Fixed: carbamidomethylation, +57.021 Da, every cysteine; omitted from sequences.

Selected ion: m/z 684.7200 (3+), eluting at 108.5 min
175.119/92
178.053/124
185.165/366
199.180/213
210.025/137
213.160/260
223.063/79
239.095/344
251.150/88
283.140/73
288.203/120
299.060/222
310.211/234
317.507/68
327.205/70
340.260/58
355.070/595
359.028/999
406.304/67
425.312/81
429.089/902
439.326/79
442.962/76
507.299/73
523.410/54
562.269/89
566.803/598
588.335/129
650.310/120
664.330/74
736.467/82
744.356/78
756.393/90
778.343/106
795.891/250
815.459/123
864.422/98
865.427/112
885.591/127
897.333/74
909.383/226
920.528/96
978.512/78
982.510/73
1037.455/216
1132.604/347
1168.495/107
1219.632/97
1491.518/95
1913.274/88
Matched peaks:
588.335: y5
815.459: y7
978.512: y8
1132.604: y10
566.803: y10^2+
1219.632: y11
213.160: b2
736.467: b7
185.165: a2
283.140: internal PNA
Proposed peptide: VLKLPNAPSPGYNIEQLAK
Conf.: 0.90
Modified residues: none; Mass error: -1.6 ppm; Backbone bonds with an ion: 7 of 18; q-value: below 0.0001; Species: Caenorhabditis elegans; Order not shown by the fragments: V1-L2, K3-A7, P10-G11, N13-I14, E15-K19
Probable co-eluting peptide: VLLHPLVIMQMSEHYSR (3+, m/z 685.03): y1 175.119, y4 562.269, y6 778.343, b8 885.591, y7 909.383, y9 1168.495

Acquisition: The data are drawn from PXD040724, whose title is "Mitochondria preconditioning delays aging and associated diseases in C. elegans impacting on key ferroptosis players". Taxonomy: Caenorhabditis elegans. Sample details: material: whole worms; extract: tryptic digest of worm lysate. Enzyme used for proteolysis: trypsin. Measurements were performed with Q Exactive as the instrument.